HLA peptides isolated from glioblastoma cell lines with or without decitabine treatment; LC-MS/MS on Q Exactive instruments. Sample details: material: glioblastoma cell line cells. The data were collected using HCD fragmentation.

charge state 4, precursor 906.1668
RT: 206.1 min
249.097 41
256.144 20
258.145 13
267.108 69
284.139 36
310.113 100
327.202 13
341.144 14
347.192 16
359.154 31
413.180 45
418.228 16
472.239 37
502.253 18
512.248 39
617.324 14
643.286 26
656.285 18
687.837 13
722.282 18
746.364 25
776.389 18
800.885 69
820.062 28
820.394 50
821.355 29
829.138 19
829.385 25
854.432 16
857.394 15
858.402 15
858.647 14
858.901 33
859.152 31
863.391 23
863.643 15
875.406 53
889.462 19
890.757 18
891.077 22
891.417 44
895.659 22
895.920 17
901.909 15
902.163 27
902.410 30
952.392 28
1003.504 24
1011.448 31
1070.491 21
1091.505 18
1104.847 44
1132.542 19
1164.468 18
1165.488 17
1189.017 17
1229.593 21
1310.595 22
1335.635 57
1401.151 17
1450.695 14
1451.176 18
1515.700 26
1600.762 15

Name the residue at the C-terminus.
K, lysine.

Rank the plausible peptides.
{"[Carbamyl]-EHPWEVMPDLYFYRDPEEIEKEEQAAAEK": 0.99}

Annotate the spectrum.
256.144 = PW-28 internal, 258.145 = y2-18, 284.139 = PW internal, 310.113 = b2, 347.192 = y3, 413.180 = PWE internal, 418.228 = y4, 472.239 = y5-17, 502.253 = y9^2, 512.248 = PWEV internal, 617.324 = y6, 643.286 = PWEVM internal, 687.837 = y12^2, 722.282 = b5, 746.364 = y7, 800.885 = y14^2, 820.062 = y20^3, 820.394 = y20^3+i, 821.355 = b6, 857.394 = y8-18, 858.402 = y15^2, 875.406 = y8, 890.757 = y22^3, 901.909 = precursor-17^4, 902.163 = precursor-17^4+i, 902.410 = precursor-17^4+2i, 952.392 = b7, 1003.504 = y9, 1011.448 = b15^2, 1091.505 = y18^2, 1104.847 = y27^3, 1132.542 = y10, 1164.468 = b9, 1189.017 = b18^2, 1229.593 = y20^2, 1335.635 = y22^2, 1401.151 = y23^2, 1450.695 = y24^2, 1600.762 = y14